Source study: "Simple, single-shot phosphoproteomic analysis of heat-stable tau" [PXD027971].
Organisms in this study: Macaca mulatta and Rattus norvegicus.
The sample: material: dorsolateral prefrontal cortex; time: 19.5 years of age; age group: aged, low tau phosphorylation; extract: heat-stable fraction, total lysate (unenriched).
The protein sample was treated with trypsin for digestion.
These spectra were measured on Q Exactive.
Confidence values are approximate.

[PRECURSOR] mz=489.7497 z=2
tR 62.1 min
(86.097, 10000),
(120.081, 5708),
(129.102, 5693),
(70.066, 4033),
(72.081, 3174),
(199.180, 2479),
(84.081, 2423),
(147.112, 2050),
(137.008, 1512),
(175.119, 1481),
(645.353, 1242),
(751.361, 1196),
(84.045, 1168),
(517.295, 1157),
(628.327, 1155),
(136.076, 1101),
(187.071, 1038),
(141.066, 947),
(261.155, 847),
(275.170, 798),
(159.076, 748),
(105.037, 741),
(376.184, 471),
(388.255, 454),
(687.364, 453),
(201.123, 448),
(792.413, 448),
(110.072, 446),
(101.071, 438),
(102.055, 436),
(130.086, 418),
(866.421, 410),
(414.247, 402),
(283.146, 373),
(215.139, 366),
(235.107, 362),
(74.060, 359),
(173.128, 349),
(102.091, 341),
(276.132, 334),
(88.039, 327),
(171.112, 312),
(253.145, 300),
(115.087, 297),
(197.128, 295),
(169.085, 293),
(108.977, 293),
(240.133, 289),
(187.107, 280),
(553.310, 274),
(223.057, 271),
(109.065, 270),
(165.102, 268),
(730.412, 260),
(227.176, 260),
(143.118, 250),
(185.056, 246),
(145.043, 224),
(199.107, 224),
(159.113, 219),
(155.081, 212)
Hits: {"ADFQELGAK": 0.99}
Monoisotopic mass: 977.4818 Da | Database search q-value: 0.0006 | Organism: Macaca mulatta | Order not fixed by the main ion series: A1-D2, G7-A8
Fragment ions: y1 (147.112), y3 (275.170), y4 (388.255), y5 (517.295), y6 (645.353), b2 (187.071), y1-H2O (129.102), y1-NH3 (130.086), y2-NH3 (201.123), y6-NH3 (628.327), a2 (159.076), internal LG-CO (143.118), internal LG (171.112), internal FQ (276.132), immonium E-H2O (84.045), immonium K-NH3 (84.081), immonium L/I (86.097), immonium D (88.039), immonium Q (101.071), immonium E (102.055), immonium F (120.081)